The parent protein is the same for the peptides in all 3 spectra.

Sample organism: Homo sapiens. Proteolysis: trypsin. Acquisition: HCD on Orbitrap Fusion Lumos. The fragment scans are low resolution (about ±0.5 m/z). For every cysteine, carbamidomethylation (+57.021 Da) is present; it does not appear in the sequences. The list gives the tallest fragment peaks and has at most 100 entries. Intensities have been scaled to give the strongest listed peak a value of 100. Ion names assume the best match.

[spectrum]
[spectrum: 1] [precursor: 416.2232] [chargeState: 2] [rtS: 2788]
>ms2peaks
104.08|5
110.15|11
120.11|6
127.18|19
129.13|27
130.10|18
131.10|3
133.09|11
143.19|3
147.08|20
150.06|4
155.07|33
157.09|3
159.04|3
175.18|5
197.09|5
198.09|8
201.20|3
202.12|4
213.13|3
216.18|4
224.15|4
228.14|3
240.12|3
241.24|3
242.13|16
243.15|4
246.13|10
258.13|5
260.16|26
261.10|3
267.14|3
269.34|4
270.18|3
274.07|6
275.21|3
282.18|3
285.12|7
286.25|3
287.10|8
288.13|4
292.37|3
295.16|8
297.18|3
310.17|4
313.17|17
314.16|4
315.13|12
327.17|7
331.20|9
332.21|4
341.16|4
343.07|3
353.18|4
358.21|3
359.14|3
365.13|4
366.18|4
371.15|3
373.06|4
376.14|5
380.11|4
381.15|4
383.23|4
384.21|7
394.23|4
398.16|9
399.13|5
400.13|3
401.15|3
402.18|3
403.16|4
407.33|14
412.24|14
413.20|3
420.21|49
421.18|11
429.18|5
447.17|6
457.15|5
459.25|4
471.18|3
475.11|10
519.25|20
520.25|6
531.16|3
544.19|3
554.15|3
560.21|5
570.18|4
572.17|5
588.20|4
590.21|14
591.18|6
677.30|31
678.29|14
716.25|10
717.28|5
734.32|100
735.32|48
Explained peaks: a2 = 127.18, y1-H2O = 129.13, y1 = 147.08, b2 = 155.07, b3-H2O = 224.15, b3 = 242.13, y2 = 260.16, b4-H2O = 295.16, b4 = 313.17, b5-H2O = 394.23, y3-H2O = 402.18, y3-NH3 = 403.16, precursor-H2O 2+ = 407.33, b5 = 412.24, b5 M+1 = 413.20, y3 = 420.21, y3 M+1 = 421.18, y4 = 519.25, y4 M+1 = 520.25, b6 = 572.17, y5 = 590.21, y5 M+1 = 591.18, y6 = 677.30, y6 M+1 = 678.29, y7 = 734.32, y7 M+1 = 735.32
Candidate peptides:
* PGSAVCLK, 99%

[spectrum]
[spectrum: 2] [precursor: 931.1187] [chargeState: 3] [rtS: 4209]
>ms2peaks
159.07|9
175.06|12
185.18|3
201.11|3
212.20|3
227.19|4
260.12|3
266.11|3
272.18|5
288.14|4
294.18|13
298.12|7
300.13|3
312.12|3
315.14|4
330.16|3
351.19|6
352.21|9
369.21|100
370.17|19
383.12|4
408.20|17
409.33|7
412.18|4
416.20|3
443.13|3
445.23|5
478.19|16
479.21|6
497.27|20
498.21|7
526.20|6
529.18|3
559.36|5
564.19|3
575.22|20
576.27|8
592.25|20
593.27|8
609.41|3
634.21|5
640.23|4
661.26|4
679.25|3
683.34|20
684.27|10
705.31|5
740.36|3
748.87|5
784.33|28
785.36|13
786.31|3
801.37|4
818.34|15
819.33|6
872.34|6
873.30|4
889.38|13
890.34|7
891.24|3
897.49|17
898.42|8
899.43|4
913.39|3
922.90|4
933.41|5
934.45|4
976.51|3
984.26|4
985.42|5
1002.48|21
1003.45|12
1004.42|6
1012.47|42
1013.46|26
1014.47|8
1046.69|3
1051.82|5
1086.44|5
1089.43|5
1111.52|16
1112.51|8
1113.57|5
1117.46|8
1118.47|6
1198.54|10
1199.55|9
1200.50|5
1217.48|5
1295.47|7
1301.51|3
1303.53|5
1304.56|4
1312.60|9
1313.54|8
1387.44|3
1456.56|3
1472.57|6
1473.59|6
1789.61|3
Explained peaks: immonium W = 159.07, y1 = 175.06, y2 = 272.18, y3-NH3 = 352.21, y3 = 369.21, y3 M+1 = 370.17, b5 = 478.19, y4 = 497.27, y4 M+1 = 498.21, b6-NH3 = 575.22, b6-NH3 M+1 = 576.27, b6 = 592.25, b6 M+1 = 593.27, a7 = 661.26, y5 = 683.34, y5 M+1 = 684.27, b14 2+ = 740.36, y6 = 784.33, y6 M+1 = 785.36, b8-NH3 = 801.37, b8 = 818.34, b8 M+1 = 819.33, b9-NH3 = 872.34, b9-NH3 M+1 = 873.30, b9 = 889.38, y7 = 897.49, y7 M+1 = 898.42, b10-NH3 = 985.42, b10 = 1002.48, b10 M+1 = 1003.45, y8 = 1012.47, y8 M+1 = 1013.46, y9 = 1111.52, y9 M+1 = 1112.51, b11 = 1117.46, b11 M+1 = 1118.47, y10 = 1198.54, y10 M+1 = 1199.55, y11 = 1312.60, y11 M+1 = 1313.54, y12 = 1472.57, y12 M+1 = 1473.59
Candidate peptides:
* PSPPVNPEAIDTTCNSVDLTWQPPR, 99%

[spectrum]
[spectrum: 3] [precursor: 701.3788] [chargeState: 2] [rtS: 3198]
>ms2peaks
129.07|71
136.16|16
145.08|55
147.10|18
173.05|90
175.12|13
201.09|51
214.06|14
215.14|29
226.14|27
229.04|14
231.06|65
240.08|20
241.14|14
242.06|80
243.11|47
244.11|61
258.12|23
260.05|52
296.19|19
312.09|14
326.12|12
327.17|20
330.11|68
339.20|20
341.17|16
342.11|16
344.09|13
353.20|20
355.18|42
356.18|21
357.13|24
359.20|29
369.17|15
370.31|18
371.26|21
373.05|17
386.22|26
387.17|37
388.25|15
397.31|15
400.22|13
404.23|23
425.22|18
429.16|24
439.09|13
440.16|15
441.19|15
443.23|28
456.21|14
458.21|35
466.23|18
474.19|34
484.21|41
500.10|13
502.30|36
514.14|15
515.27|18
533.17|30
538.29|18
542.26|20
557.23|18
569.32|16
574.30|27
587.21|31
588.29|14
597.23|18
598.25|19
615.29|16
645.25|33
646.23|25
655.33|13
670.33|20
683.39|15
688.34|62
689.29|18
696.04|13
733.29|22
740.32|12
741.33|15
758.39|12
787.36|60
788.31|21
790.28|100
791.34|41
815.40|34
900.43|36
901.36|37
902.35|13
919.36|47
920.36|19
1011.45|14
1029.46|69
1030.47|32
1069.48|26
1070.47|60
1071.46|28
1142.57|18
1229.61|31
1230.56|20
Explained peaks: a2 = 145.08, b2 = 173.05, y2 = 231.06, b3-H2O = 242.06, b3 = 260.05, y3-H2O = 341.17, b4-H2O = 355.18, y3 = 359.20, b4 = 373.05, y4 = 474.19, b5-H2O = 484.21, b5 = 502.30, y9 2+ = 515.27, y5 = 587.21, y5 M+1 = 588.29, b6-H2O = 597.23, b6 = 615.29, y6-H2O = 670.33, y6 = 688.34, y6 M+1 = 689.29, y7 = 787.36, y7 M+1 = 788.31, b8 = 815.40, y8 = 900.43, y9-H2O = 1011.45, y9 = 1029.46, y9 M+1 = 1030.47, y10 = 1142.57, y11 = 1229.61, y11 M+1 = 1230.56
Candidate peptides:
* TASIEIVTLDKPD, 99%

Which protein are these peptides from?
Titin (TTN, Q8WZ42).